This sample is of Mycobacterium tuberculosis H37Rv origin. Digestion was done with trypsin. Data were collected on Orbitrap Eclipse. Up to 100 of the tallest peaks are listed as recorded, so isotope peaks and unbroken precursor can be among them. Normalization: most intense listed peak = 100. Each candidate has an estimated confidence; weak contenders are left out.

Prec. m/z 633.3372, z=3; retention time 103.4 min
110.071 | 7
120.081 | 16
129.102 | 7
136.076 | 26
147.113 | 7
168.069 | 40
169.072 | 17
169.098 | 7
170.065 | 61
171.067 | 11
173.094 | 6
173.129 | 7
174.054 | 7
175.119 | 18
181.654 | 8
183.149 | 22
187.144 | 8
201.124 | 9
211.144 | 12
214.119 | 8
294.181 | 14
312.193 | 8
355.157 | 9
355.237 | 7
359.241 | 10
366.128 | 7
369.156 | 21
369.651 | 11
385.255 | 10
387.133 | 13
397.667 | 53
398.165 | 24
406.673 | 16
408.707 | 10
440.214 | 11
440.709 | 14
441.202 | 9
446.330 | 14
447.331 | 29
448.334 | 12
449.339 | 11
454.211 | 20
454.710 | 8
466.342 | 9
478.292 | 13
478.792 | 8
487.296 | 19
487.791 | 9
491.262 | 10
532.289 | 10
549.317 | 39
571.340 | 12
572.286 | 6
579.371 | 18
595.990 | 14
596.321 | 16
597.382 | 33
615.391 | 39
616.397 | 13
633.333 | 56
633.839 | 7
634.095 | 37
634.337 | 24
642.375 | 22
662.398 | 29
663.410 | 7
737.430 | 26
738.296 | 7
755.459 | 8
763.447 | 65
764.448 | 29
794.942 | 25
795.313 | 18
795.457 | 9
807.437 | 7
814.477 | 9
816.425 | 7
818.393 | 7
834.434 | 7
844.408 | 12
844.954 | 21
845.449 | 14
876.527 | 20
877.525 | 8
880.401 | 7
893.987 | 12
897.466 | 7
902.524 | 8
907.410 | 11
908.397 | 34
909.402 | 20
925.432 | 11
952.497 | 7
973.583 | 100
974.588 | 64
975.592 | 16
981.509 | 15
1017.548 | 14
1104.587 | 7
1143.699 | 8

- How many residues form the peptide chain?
  16 amino acid residues.

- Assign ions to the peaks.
  175.119 y1 +R; 359.241 y3 +LA; 549.317 y4 +W(+3.99); 662.398 y5 +L; 763.447 y6 +T; 876.527 y7 +L; 973.583 y8 +P; 487.296 y8²⁺; 1143.699 y10 +GL; 406.673 b7²⁺; 925.432 b8 +L; 532.289 y4-NH3; 478.292 y8-H2O²⁺; 387.133 b3-NH3; 738.296 b6-NH3; 369.156 b6-H2O²⁺; 369.651 b6-NH3²⁺; 795.313 b7-NH3; 397.667 b7-H2O²⁺; 907.410 b8-H2O; 908.397 b8-NH3; 454.211 b8-H2O²⁺; 294.181 int(PLT-H2O); 312.193 int(PLT); 110.071 immonium H; 398.165 b7-H2O²⁺ isotope; 454.710 b8-H2O²⁺ isotope; 478.792 y8-H2O²⁺ isotope; 764.448 y6 isotope; 877.525 y7 isotope; 909.402 b8-NH3 isotope; 974.588 y8 isotope; 975.592 y8 2nd isotope

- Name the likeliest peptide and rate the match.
  QQM(+15.99)VDHGLPLTLW(+3.99)LAR
Probability: 90%

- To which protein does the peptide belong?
  Cyclopropane mycolic acid synthase MmaA2 (mmaA2, Q79FX6), residues 175 to 190.

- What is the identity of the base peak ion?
  The peak at m/z 973.583 is the ion y8, which here means the last 8 residues (PLTLWLAR), charge 1+.

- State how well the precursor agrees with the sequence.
  Computed m/z 633.3366, giving +0.9 ppm error.

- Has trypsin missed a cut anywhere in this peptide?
  The peptide contains none.